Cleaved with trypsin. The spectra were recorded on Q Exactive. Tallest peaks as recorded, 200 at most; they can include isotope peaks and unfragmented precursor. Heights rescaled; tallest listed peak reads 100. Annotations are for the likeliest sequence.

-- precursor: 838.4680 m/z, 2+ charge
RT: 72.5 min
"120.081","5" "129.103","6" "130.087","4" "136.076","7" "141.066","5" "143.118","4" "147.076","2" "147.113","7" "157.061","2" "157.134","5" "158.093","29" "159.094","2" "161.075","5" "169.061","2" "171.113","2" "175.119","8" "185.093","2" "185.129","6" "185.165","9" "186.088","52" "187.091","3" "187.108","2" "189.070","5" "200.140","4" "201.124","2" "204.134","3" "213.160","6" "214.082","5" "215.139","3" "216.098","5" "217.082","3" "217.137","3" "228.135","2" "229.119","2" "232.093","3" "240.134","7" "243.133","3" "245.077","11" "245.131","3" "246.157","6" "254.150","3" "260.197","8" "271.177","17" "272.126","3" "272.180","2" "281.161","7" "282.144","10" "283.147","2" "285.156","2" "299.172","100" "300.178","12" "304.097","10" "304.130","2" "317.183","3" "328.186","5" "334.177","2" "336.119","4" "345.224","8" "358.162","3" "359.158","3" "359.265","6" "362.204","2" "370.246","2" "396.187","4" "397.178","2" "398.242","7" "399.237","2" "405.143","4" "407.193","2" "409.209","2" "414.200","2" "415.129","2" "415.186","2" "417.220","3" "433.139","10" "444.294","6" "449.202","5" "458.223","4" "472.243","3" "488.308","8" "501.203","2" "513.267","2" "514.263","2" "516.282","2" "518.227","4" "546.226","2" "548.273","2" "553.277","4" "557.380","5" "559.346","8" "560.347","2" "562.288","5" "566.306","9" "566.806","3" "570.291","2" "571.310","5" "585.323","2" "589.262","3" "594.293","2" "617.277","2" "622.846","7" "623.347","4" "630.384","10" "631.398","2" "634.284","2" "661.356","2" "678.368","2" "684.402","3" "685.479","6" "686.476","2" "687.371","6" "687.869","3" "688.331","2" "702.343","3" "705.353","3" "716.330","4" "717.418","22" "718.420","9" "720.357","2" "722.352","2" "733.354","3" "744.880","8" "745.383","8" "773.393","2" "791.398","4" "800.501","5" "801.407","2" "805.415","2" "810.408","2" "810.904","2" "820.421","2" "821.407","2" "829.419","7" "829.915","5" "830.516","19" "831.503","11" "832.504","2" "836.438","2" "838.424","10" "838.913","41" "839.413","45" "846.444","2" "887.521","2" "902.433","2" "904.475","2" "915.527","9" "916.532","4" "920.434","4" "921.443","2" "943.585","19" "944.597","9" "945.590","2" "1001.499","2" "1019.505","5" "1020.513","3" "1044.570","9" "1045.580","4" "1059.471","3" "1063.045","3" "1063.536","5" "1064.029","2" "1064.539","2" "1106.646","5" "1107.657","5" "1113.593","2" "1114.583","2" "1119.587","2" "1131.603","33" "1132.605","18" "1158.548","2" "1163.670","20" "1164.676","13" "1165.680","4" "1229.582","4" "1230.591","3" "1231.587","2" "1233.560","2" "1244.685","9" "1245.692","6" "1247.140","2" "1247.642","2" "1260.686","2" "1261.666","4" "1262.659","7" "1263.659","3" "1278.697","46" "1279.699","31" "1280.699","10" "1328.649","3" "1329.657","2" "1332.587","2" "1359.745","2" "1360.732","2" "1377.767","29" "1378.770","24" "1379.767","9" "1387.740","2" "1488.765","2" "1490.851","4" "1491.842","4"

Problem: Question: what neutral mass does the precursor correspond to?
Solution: M = (m/z − 1.00728) × 2 = 1674.921 Da.

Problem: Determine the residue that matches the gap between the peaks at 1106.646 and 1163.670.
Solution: The difference is 57.024, which corresponds to glycine (G), residue mass 57.021.

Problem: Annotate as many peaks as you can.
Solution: 147.113 = y1 +K | 260.197 = y2 +L | 359.265 = y3 +V | 488.308 = y4 +E | 559.346 = y5 +A | 630.384 = y6 +A | 717.418 = y7 +S | 943.585 = y9 +LL | 1106.646 = y10 +Y | 1163.670 = y11 +G | 1278.697 = y12 +N(deam) | 1377.767 = y13 +V | 1490.851 = y14 +L | 186.088 = b2 +NA | 299.172 = b3 +L | 398.242 = b4 +V | 513.267 = b5 +N(deam) | 570.291 = b6 +G | 733.354 = b7 +Y | 846.444 = b8 +L | 129.103 = y1-H2O | 130.087 = y1-NH3 | 1260.686 = y12-H2O | 1261.666 = y12-NH3 | 1359.745 = y13-H2O | 169.061 = b2-NH3 | 281.161 = b3-H2O | 282.144 = b3-NH3 | 716.330 = b7-NH3 | 158.093 = a2 | 271.177 = a3 | 370.246 = a4 | 705.353 = a7 | 157.134 = int. AL-CO | 185.129 = int. AL | 185.165 = int. LV-CO | 201.124 = int. LS | 213.160 = int. LV | 229.119 = int. EV | 272.126 = int. VN(deam)G | 328.186 = int. LVN(deam) | 334.177 = int. GYL | 336.119 = int. N(deam)GY | 359.158 = int. SAAE | 449.202 = int. N(deam)GYL | 136.076 = imm Y | 159.094 = a2 13C | 187.091 = b2 13C | 272.180 = a3 13C | 283.147 = b3-NH3 13C | 300.178 = b3 13C | 560.347 = y5 13C | 631.398 = y6 13C | 718.420 = y7 13C | 944.597 = y9 13C | 945.590 = y9 13C2 | 1107.657 = y10 13C | 1164.676 = y11 13C | 1165.680 = y11 13C2 | 1279.699 = y12 13C | 1280.699 = y12 13C2 | 1360.732 = y13-H2O 13C | 1378.770 = y13 13C | 1379.767 = y13 13C2 | 1491.842 = y14 13C

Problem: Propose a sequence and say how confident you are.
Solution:
- NALVN(deam)GYLLSAAEVLK	99%

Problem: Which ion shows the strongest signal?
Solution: At m/z 299.172: b3, corresponding to the first 3 residues (NAL), charge 1+.

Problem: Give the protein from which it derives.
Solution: Regulatory protein RecX (GPY51_20635, A0A6L9JU29), residues 36 to 51.